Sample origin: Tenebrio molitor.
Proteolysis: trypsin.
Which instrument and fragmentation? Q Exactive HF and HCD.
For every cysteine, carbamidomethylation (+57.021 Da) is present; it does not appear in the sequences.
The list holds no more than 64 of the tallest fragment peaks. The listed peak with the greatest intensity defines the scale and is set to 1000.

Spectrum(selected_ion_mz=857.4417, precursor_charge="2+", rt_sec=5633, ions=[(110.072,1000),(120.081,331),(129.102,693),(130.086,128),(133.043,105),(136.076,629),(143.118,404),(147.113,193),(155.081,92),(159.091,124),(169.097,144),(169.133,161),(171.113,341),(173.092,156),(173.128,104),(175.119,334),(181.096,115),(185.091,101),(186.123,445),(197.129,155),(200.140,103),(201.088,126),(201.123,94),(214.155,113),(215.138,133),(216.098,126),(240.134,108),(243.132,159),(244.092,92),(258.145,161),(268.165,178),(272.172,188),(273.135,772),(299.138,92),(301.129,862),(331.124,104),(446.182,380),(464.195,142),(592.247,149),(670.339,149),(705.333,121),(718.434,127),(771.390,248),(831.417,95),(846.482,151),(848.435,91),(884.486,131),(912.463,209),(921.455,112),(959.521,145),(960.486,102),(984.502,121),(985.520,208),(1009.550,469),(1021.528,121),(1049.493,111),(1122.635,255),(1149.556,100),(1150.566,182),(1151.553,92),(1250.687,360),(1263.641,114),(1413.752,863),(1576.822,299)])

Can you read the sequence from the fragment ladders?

The uncharged mass of the precursor at m/z 857.4417 (2+) is 1712.869 Da.

Stepping through the y ions from the C-terminus, beginning from water plus a proton (19.018):
y1 175.119: +156.101 = R
y2 272.172: +97.053 = P
y ion 718.434: +446.262 = a gap of unknown composition
y ion 846.482: +128.048 = Q
y ion 1009.550: +163.068 = Y
y ion 1122.635: +113.085 = L/I
y ion 1250.687: +128.052 = Q
y ion 1413.752: +163.065 = Y
y ion 1576.822: +163.070 = Y
The whole peptide (MH+) lies 137.05 above the last y ion, matching H

b series, read from the N-terminus, beginning at a proton (1.007):
b2 301.129: +300.122 = a gap that may be H + Y, or N + W (this step gives no order)
b3 464.195: +163.066 = Y
b4 592.247: +128.052 = Q
b5 705.333: +113.086 = L/I

Sequence with mass gaps: HYYQLYQ[446.262]PR. L is written for L/I.

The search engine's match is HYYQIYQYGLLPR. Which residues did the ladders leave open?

- YGLL: calculated 446.253, observed 446.262
Calculated mass 1712.867 Da; observed 1712.869 Da.

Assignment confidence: 99%
Fragment assignments: {"Imm-H": 110.07, "y11+": 1413.75, "b2+": 301.13, "a2+": 273.14, "Imm-Y": 136.08, "y8+": 1009.55, "internal-GL-CO": 143.12, "b3-H2O+": 446.18, "y10+": 1250.69, "internal-GL": 171.11, "y1+": 175.12, "y12+": 1576.82, "y9+": 1122.64, "y2+": 272.17, "y7+": 846.48, "b4+": 592.25, "b3+": 464.20, "y6+": 718.43, "b5+": 705.33, "prec-H2O++": 848.44}